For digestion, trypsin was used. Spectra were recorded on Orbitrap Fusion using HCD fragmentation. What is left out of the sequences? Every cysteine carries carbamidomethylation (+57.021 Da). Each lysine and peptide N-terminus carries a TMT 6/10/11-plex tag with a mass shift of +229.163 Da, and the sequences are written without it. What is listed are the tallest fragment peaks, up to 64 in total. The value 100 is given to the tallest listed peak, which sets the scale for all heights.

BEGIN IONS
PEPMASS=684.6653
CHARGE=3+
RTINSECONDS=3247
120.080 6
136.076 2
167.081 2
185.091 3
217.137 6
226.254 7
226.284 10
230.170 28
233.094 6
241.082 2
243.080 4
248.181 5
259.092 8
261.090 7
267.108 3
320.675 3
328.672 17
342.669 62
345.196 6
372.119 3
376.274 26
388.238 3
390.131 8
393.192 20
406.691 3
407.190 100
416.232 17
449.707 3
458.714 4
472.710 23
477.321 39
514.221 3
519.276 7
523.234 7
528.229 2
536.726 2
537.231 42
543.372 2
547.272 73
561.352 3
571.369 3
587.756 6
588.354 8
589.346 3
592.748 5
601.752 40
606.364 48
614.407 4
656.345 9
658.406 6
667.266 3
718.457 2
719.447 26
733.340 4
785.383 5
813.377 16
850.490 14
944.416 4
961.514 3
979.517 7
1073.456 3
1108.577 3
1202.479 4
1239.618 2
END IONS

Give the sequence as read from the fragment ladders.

From precursor m/z 684.6653 and charge 3+, the neutral mass comes to 2050.974 Da.

y ions, from the C-terminus, starting at water plus a proton (19.018):
y1 376.274: +357.256 = K(+229.16)
y2 477.321: +101.047 = T
y3 606.364: +129.043 = E
y4 719.447: +113.083 = L/I
y5 850.490: +131.043 = M
y7 1108.577: +258.087 = possibly E + E
y8 1239.618: +131.041 = M
Step from the final y ion to the whole peptide (MH+): 812.36 = an unread stretch

From a start of one proton (1.007), the b ions read from the N-terminal end:
b1 345.196: +344.189 = D with the terminal +229.16
b2 416.232: +71.036 = A
b3 547.272: +131.040 = M
b5 813.377: +266.105 = a gap that fits E + H (order open)
b6 944.416: +131.039 = M
b7 1073.456: +129.040 = E

Between the cleavages of b 1073.456 and y 850.490, by the precursor mass: 129.04 = E

Reading, N- to C-terminus: DAM[266.105]MEEMLETK (unresolved stretches are given as masses). Leu and Ile weigh the same, so both are written L.

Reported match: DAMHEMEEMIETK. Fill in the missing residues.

Gap 266.105 -> HE (266.102)
Peptide mass: 2050.978 Da (calculated).

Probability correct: 99%
Ion assignments: 230.170 (intact tag), 233.094 (int. EM-CO), 241.082 (int. EE-H2O), 243.080 (int. EM-H2O), 259.092 (int. EE), 261.090 (int. EM), 267.108 (int. HE), 342.669 (b4²⁺), 345.196 (b1), 372.119 (int. EME-H2O), 376.274 (y1), 388.238 (a2), 390.131 (int. EME), 407.190 (b5²⁺), 416.232 (b2), 472.710 (b6²⁺), 477.321 (y2), 519.276 (a3), 528.229 (b7-H2O²⁺), 537.231 (b7²⁺), 547.272 (b3), 588.354 (y3-H2O), 592.748 (b8-H2O²⁺), 601.752 (b8²⁺), 606.364 (y3), 667.266 (b9²⁺), 719.447 (y4), 785.383 (a5), 813.377 (b5), 850.490 (y5), 944.416 (b6), 961.514 (y6-H2O), 1073.456 (b7), 1108.577 (y7), 1239.618 (y8)